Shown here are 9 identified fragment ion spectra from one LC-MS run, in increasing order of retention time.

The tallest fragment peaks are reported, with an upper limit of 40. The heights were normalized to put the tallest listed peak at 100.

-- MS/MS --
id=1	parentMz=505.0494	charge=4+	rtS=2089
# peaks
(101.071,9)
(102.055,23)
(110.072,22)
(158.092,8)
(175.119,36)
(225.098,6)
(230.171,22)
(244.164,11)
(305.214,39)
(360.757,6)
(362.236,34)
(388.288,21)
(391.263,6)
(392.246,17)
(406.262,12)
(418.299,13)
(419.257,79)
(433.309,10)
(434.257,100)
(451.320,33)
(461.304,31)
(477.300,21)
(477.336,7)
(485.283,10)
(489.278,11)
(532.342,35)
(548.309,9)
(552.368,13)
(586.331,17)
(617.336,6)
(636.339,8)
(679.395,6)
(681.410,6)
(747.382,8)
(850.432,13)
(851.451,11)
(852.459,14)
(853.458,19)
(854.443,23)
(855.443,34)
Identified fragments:
451.320 → y1 +K[TMTpro]
552.368 → y2 +T
681.410 → y3 +E
679.395 → y6++ +DEK[TMTpro]
419.257 → b1 +[TMTpro]-N
532.342 → b2 +L
433.309 → y1-H2O
391.263 → a1
101.071 → imm(Q)
102.055 → imm(E)
305.214 → cleaved tag
Possible peptides: {"[TMTpro]-NLQDEK[TMTpro]ETK[TMTpro]": "99%"}
Error: +0.6 ppm | Explained intensity: 32% | Precursor neutral mass: 2016.168 Da

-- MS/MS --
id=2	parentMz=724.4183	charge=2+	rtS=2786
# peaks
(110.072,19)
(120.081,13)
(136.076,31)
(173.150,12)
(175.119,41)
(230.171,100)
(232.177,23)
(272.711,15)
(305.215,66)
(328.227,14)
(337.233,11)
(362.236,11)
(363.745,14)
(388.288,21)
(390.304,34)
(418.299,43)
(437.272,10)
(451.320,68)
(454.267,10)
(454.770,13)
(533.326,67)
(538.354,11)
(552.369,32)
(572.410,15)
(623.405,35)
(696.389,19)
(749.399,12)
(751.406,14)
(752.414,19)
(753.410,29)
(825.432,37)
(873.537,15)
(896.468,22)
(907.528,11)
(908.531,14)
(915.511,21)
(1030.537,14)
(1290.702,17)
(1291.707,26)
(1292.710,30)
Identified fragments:
451.320 → y1 +K[TMTpro]
552.369 → y2 +T
623.405 → y3 +A
915.511 → y5 +YE
1030.537 → y6 +D
418.299 → b1 +[TMTpro]-I
533.326 → b2 +D
696.389 → b3 +Y
825.432 → b4 +E
896.468 → b5 +A
390.304 → a1
136.076 → imm(Y)
305.215 → cleaved tag
Possible peptides: {"[TMTpro]-IDYEATK[TMTpro]": "99%"}
Error: +0.3 ppm | Explained intensity: 47% | Precursor neutral mass: 1446.822 Da

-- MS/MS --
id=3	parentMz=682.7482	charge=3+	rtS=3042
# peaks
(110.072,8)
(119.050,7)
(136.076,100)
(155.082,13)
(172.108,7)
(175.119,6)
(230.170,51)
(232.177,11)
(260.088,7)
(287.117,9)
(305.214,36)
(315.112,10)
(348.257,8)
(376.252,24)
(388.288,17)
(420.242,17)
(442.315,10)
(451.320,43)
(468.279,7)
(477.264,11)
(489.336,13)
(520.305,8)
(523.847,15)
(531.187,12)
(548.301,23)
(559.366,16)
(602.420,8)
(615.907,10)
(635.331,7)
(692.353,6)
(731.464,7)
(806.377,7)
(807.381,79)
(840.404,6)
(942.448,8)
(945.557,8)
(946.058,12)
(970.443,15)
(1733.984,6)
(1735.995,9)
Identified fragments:
451.320 → y1 +K[TMTpro]
442.315 → y2++ +K[TMTpro]
376.252 → b1 +[TMTpro]-A
489.336 → b2 +L
602.420 → b3 +L
731.464 → b4 +E
348.257 → a1
305.214 → cleaved tag
Possible peptides: {"[TMTpro]-ALLEEESSK[TMTpro]K[TMTpro]": "99%"}
Error: +1.8 ppm | Explained intensity: 22% | Precursor neutral mass: 2045.223 Da

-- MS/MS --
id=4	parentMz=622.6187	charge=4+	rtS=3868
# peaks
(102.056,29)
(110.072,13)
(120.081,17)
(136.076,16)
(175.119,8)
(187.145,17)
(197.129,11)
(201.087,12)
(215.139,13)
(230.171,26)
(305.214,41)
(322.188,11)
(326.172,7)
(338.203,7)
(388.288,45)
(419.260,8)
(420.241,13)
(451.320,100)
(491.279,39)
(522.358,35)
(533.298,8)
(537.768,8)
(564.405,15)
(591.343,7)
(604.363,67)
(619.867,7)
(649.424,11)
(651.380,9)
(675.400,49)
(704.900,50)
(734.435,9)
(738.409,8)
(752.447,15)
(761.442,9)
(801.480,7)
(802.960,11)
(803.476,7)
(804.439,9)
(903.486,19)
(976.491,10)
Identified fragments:
451.320 → y1 +K[TMTpro]
522.358 → y2 +A
752.447 → y4 +ET
420.241 → b1 +[TMTpro]-D
491.279 → b2 +A
604.363 → b3 +L
675.400 → b4 +A
804.439 → b5 +E
976.491 → b7 +GD
704.900 → b8++ +K[TMTpro]
761.442 → b9++ +I
734.435 → y4-H2O
802.960 → b10-H2O++
187.145 → int IT-CO
197.129 → int IT-H2O
201.087 → int AE
215.139 → int IT
102.056 → imm(E)
305.214 → cleaved tag
Possible peptides: {"[TMTpro]-DALAEGDK[TMTpro]ITLETAK[TMTpro]": "99%"}
Error: +1.7 ppm | Explained intensity: 67% | Precursor neutral mass: 2486.446 Da

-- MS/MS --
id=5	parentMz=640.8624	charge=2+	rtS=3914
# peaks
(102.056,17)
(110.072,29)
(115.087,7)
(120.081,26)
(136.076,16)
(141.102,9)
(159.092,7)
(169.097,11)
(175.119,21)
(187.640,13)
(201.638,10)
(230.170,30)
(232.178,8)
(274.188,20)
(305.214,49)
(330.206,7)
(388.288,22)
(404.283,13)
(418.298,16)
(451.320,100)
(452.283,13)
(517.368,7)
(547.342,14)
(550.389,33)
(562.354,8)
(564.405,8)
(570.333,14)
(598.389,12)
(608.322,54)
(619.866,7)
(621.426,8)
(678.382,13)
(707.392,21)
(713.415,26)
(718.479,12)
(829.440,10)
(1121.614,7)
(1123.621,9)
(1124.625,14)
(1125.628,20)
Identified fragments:
175.119 → y1 +R
274.188 → y2 +V
829.440 → y7
452.283 → b1 +[TMTpro]-F
102.056 → imm(E)
120.081 → imm(F)
305.214 → cleaved tag
Possible peptides: {"[TMTpro]-FPSLEEVR": "90%"}
Error: +0.4 ppm | Explained intensity: 21% | Precursor neutral mass: 1279.710 Da

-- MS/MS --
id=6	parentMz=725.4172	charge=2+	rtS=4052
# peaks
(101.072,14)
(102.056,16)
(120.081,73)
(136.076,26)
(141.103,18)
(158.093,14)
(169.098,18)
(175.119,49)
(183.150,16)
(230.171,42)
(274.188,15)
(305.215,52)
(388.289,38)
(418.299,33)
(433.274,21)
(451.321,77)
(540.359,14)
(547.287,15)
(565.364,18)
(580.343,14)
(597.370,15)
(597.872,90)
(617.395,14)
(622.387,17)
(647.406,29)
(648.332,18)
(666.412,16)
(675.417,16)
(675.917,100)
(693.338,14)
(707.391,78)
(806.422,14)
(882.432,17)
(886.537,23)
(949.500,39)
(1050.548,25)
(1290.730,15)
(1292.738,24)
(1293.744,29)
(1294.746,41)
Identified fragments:
175.119 → y1 +R
886.537 → y8
693.338 → b4
806.422 → b5 +L
158.093 → y1-NH3
102.056 → imm(E)
305.215 → cleaved tag
Possible peptides: {"[TMTpro]-GSDELVSLGLR": "90%"}
Error: +2.7 ppm | Explained intensity: 15% | Precursor neutral mass: 1448.820 Da

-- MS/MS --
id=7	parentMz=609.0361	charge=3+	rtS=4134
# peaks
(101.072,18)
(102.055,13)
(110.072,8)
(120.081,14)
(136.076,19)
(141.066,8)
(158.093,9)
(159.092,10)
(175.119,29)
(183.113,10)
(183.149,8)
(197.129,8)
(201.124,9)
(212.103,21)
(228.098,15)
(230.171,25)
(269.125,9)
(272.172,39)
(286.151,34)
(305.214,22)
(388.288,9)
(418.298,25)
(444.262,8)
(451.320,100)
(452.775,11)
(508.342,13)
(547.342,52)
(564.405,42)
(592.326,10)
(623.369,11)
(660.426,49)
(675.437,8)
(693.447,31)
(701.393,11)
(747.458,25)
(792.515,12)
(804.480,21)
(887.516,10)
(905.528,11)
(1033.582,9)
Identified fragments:
451.320 → y1 +K[TMTpro]
564.405 → y2 +I
693.447 → y3 +E
792.515 → y4 +V
418.298 → b1 +[TMTpro]-I
547.342 → b2 +E
660.426 → b3 +L
747.458 → b4 +S
804.480 → b5 +G
905.528 → b6 +T
1033.582 → b7 +Q
675.437 → y3-H2O
887.516 → b6-H2O
183.113 → int LS-H2O
201.124 → int LS
101.072 → imm(Q)
102.055 → imm(E)
305.214 → cleaved tag
Possible peptides: {"[TMTpro]-IELSGTQVEIK[TMTpro]": "99%"}
Error: +0.6 ppm | Explained intensity: 59% | Precursor neutral mass: 1824.086 Da

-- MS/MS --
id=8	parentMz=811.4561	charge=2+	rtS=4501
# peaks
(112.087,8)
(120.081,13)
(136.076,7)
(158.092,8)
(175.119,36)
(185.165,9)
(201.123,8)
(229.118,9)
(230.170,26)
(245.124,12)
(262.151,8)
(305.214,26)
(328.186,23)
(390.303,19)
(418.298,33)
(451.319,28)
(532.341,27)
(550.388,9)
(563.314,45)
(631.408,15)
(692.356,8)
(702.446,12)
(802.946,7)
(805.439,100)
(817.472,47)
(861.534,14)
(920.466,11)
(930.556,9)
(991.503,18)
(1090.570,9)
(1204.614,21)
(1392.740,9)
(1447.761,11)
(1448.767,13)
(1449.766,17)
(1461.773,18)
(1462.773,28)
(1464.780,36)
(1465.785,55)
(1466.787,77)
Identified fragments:
175.119 → y1 +R
262.151 → y2 +S
563.314 → y5 +STI
692.356 → y6 +E
805.439 → y7 +I
920.466 → y8 +D
991.503 → y9 +A
1090.570 → y10 +V
1204.614 → y11 +N
418.298 → b1 +[TMTpro]-L
532.341 → b2 +N
631.408 → b3 +V
702.446 → b4 +A
817.472 → b5 +D
930.556 → b6 +I
158.092 → y1-NH3
245.124 → y2-NH3
390.303 → a1
802.946 → prec-NH3++
201.123 → int IS
229.118 → int DI
112.087 → imm(R-NH3)
305.214 → cleaved tag
Possible peptides: {"[TMTpro]-LNVADIESTISR": "99%"}
Error: -1.9 ppm | Explained intensity: 56% | Species: Arabidopsis thaliana | Precursor neutral mass: 1620.898 Da

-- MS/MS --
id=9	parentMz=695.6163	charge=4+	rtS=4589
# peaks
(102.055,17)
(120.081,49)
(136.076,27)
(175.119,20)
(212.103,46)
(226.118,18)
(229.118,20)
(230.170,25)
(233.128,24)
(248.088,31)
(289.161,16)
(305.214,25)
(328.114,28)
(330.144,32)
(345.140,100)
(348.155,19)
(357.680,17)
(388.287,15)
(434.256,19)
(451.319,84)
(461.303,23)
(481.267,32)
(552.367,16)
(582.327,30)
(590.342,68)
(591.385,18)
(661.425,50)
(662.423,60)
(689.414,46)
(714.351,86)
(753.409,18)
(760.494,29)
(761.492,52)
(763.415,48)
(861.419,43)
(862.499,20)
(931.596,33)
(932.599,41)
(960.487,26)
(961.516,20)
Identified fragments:
175.119 → y1 +R
289.161 → y2 +N
714.351 → y6
357.680 → y6++
861.419 → y7 +F
960.487 → y8 +V
461.303 → b2 +[TMTpro]-GV
590.342 → b3 +E
689.414 → b4 +V
961.516 → b7 +TNG
330.144 → int PYS-H2O
348.155 → int PYS
102.055 → imm(E)
120.081 → imm(F)
136.076 → imm(Y)
305.214 → cleaved tag
Possible peptides: {"[TMTpro]-GVEVTNGVVEAPYSIVFPQAENR": "90%"}
Error: -5.5 ppm | Explained intensity: 38% | Precursor neutral mass: 2778.436 Da

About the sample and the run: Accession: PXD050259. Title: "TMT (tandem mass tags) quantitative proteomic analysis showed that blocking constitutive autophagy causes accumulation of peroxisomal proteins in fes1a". The origin of the sample is Arabidopsis thaliana. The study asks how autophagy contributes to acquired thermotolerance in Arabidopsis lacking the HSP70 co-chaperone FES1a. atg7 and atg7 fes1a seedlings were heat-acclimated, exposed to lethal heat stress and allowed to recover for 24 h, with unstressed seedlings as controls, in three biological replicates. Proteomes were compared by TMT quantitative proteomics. Sample conditions: material: seedlings; medium: MS solid medium. Protein cleavage by trypsin. Instrument: Q Exactive HF; fragmentation: HCD.